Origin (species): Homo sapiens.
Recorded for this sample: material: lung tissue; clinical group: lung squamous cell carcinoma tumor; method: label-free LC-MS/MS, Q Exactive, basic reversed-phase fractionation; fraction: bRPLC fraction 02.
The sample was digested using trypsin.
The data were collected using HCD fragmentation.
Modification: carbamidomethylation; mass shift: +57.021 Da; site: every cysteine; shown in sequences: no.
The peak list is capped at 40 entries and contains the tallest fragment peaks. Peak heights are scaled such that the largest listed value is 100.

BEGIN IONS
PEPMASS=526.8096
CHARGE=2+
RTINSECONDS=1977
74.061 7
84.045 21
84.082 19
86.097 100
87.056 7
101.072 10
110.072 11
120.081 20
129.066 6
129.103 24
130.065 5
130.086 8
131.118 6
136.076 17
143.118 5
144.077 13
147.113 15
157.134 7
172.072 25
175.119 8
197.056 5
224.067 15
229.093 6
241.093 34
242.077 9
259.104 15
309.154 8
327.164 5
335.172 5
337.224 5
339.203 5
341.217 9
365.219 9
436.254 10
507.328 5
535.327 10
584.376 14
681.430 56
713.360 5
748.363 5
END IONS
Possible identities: {"(carb)-QSLPPGLAVK": "99%"}
Calculated mass: 1051.6026 Da
Intensity explained: 71%
Taxon: Homo sapiens
What each peak is:
84.045: imm. Q-NH3
84.082: imm. K-NH3
86.097: imm. L/I
101.072: imm. Q
129.103: y1-H2O
130.086: y1-NH3
144.077: a1
147.113: y1
172.072: b1
241.093: b2-H2O
242.077: b2-NH3
259.104: b2
339.203: PGLA internal
341.217: y7^2
365.219: LPPG internal
436.254: PPGLA internal
535.327: PPGLAV internal
584.376: y6
681.430: y7